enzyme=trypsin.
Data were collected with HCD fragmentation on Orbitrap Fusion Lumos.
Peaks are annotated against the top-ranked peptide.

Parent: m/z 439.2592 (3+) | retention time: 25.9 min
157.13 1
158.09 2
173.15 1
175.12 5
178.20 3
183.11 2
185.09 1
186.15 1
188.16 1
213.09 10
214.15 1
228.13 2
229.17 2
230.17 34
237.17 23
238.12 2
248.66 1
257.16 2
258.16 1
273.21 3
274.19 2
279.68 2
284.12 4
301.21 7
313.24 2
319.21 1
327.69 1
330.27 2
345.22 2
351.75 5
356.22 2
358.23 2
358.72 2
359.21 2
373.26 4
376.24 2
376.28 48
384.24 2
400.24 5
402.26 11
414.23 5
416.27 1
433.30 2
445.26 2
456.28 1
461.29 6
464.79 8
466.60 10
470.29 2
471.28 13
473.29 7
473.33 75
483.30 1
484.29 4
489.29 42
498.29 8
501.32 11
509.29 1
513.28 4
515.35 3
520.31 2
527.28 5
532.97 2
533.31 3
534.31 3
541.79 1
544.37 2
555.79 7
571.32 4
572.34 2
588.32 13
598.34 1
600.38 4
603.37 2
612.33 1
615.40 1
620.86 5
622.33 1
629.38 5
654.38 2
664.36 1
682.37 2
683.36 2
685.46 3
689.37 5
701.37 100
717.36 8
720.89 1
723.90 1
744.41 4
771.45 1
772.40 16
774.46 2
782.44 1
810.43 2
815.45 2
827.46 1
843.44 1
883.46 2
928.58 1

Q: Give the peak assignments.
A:
376.28  y1 +K(+229.16)
473.33  y2 +P
237.17  y2(2+)
544.37  y3 +A
615.40  y4 +A
301.21  b1 +(+229.16)-A
402.26  b2 +T
489.29  b3 +S
701.37  b5 +PD
772.40  b6 +A
843.44  b7 +A
384.24  b2-H2O
471.28  b3-H2O
683.36  b5-H2O
273.21  a1
461.29  a3
744.41  a6
815.45  a7
185.09  internal SP
213.09  internal PD
284.12  internal PDA
230.17  whole tag

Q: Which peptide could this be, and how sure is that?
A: (+229.16)-ATSPDAAPK(+229.16)
Confidence: very strong

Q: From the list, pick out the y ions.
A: y1, y2, y3 and y4.

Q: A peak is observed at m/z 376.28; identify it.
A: The ion at m/z 376.28 is y1, corresponding to the last residue (K), charge 1+.

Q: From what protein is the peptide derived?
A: E3 ubiquitin/ISG15 ligase TRIM25 (Trim25, Q61510), residues 422 to 430.

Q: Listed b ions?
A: b1, b2, b3, b5, b6 and b7.